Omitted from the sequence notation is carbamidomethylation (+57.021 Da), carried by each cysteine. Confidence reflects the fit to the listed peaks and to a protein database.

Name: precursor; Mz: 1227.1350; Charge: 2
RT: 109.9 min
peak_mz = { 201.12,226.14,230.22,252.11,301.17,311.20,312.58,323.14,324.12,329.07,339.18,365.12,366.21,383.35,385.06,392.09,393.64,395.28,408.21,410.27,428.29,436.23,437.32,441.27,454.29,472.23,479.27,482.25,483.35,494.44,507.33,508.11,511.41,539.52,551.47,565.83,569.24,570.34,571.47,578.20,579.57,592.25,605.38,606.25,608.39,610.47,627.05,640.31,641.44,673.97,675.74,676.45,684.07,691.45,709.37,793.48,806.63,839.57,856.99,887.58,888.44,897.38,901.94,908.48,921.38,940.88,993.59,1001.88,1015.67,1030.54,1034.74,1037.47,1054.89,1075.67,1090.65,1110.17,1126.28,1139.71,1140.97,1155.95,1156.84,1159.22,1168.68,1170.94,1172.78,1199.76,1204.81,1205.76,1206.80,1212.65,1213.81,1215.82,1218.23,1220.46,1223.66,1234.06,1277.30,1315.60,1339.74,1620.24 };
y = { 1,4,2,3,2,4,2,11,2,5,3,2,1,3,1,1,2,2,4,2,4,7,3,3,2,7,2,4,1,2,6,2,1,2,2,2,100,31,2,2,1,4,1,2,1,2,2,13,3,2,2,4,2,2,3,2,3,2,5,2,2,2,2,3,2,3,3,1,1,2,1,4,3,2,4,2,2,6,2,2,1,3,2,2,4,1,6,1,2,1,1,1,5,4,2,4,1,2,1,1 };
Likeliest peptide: VTAGVPLAPDFFVPDTSVAPPGALD
Certainty: 90%
Runners-up: none close
Modified residues: none; Chemical formula: C114H173N25O35; Matched intensity: 47%; Backbone bonds with an ion: 6 of 24; Residues the ladder does not order: V1-G4, P6-A8, P9-V18, P21-D25
Ions assigned:
311.20,b4-H2O
329.07,b4
428.29,b5
454.29,y5-H2O
472.23,y5
507.33,b6-H2O
569.24,y6
570.34,y6 isotope
640.31,y7
641.44,y7 isotope
691.45,b8-H2O
709.37,b8
1218.23,prec-H2O++

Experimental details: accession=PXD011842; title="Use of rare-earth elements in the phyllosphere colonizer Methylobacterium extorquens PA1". The sample comes from Methylorubrum extorquens PA1. Experimental condition: strain: PA1; material: bacterial cells. Protein cleavage by trypsin. The peptide ions were fragmented by HCD; the mass spectrometer was Orbitrap Fusion. MS2 resolution: low (0.5 m/z tolerance).